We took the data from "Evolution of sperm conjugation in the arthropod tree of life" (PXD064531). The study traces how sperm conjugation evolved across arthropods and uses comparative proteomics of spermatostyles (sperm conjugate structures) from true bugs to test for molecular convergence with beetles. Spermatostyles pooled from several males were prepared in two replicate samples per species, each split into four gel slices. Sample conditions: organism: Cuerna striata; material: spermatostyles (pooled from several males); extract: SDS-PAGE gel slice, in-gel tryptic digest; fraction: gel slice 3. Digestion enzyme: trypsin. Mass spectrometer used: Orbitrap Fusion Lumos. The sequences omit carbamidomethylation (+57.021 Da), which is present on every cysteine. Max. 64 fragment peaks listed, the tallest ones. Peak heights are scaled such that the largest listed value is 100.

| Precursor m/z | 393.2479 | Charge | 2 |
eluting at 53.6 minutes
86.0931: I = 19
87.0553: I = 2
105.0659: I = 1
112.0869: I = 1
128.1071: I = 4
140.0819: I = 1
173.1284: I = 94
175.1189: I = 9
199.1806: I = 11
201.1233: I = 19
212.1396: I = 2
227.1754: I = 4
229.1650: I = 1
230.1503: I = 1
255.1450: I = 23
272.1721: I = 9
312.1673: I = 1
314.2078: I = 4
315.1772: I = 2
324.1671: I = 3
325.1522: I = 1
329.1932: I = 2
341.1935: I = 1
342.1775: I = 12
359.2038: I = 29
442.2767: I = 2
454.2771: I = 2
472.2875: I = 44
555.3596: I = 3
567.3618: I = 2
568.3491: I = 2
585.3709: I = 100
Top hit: SILISPR, 99%
Modifications: none | Formula: C35H64N10O10 | Backbone bonds with an ion: 5 of 6 | Stretches of unproven order: S1-I2
Peak assignments: 175.1189 = y(1)+ | 272.1721 = y(2)+ | 359.2038 = y(3)+ | 472.2875 = y(4)+ | 585.3709 = y(5)+ | 201.1233 = b(2)+ | 314.2078 = b(3)+ | 255.1450 = y(2)-NH3+ | 341.1935 = y(3)-H2O+ | 342.1775 = y(3)-NH3+ | 454.2771 = y(4)-H2O+ | 567.3618 = y(5)-H2O+ | 568.3491 = y(5)-NH3+ | 173.1284 = a(2)+ | 199.1806 = int(IL-CO) | 227.1754 = int(IL) | 112.0869 = Imm-R-NH3